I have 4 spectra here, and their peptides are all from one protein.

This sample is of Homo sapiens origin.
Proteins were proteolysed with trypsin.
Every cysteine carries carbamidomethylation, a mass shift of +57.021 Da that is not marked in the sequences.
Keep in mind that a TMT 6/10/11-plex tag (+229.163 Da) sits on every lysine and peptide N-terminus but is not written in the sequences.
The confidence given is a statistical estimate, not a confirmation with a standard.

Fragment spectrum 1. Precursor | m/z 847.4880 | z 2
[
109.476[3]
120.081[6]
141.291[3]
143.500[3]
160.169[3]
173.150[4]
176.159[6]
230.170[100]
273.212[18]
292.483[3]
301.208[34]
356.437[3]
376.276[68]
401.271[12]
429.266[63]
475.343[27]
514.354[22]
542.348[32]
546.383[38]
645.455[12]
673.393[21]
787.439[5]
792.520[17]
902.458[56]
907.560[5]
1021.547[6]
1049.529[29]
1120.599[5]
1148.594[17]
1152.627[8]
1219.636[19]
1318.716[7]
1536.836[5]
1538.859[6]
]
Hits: {"AQLMNDFVAVK": "99%"}
Peak identities: tag ion at 230.170, y1 at 376.276, b2 at 429.266, b6 at 902.458, y3 at 546.383, b1 at 301.208, b3 at 542.348, b7 at 1049.529, y2 at 475.343, a3 at 514.354, b4 at 673.393, b9 at 1219.636, a1 at 273.212, b8 at 1148.594, y5 at 792.520, a2 at 401.271, y4 at 645.455, y8 at 1152.627, b10 at 1318.716, Imm-F at 120.081, b5 at 787.439, a8 at 1120.599

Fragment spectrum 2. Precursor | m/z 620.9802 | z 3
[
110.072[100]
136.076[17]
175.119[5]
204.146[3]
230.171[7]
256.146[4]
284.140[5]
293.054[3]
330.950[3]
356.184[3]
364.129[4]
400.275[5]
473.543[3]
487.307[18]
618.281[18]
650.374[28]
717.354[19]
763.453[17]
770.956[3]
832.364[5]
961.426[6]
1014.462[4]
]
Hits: {"GLSYLHEDVPWCR": "99%"}
Peak identities: Imm-H at 110.072, b4 at 650.374, y5 at 717.354, b3 at 487.307, y4 at 618.281, b5 at 763.453, Imm-Y at 136.076, tag ion at 230.171, y7 at 961.426, b2 at 400.275, int PW at 284.140, y6 at 832.364, y1 at 175.119, int PW-CO at 256.146

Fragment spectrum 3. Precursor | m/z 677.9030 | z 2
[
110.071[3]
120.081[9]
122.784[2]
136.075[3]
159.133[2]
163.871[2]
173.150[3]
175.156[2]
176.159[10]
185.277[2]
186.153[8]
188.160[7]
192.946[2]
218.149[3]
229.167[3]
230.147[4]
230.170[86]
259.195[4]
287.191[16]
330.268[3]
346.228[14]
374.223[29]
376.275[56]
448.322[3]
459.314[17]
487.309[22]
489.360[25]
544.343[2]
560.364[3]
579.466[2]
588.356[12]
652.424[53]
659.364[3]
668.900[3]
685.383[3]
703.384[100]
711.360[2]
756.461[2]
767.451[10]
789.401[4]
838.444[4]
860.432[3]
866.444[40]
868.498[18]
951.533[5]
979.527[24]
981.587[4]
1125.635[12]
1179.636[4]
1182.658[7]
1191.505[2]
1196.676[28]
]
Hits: {"GSLTDYLK": "99%"}
Peak identities: b5 at 703.384, tag ion at 230.170, y1 at 376.275, y3 at 652.424, b6 at 866.444, b2 at 374.223, y2 at 489.360, b7 at 979.527, b3 at 487.309, y5 at 868.498, a3 at 459.314, b1 at 287.191, a2 at 346.228, b4 at 588.356, y4 at 767.451, a7 at 951.533, a1 at 259.195, y6 at 981.587, a4 at 560.364, precursor-H2O^2 at 668.900, Imm-Y at 136.075

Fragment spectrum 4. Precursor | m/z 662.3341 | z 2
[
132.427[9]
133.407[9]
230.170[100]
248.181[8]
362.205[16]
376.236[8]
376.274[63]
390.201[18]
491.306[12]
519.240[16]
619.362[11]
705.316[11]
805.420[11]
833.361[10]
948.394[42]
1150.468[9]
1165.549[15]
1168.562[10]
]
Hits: {"CEGEQDK": "98%"}
Peak identities: tag ion at 230.170, y1 at 376.274, b6 at 948.394, b1 at 390.201, b2 at 519.240, a1 at 362.205, y2 at 491.306, y5 at 805.420, y3 at 619.362, b4 at 705.316, b5 at 833.361

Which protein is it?
Activin receptor type-2B (ACVR2B, Q13705).

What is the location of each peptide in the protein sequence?
CEGEQDK (49-55), AQLMNDFVAVK (207-217), GSLTDYLK (271-278), GLSYLHEDVPWCR (297-309).

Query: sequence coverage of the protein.
They account for 39 of the protein's 512 residues (8%).